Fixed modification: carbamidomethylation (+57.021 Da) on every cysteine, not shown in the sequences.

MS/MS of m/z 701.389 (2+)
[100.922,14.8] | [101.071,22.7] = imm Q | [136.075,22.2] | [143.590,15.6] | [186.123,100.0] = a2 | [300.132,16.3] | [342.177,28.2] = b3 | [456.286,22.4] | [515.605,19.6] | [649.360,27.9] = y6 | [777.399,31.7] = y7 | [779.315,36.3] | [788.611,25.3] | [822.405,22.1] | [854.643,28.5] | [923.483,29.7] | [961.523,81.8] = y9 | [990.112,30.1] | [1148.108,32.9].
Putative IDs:
- NVQVALQNSSLTK (prob. 90%)
Modified residues: none
Monoisotopic mass: 1400.7623 Da
Bond coverage: 4 of 12
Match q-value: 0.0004
From protein: Triosephosphate isomerase (GSPATT00035829001, A0C7D2)
Residues: 58-70
Neutral mass: 1400.763 Da

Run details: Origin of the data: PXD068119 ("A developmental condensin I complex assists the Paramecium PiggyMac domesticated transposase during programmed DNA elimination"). Organism(s): Paramecium tetraurelia. The enzyme used for digestion was trypsin. Instrument: timsTOF Pro 2.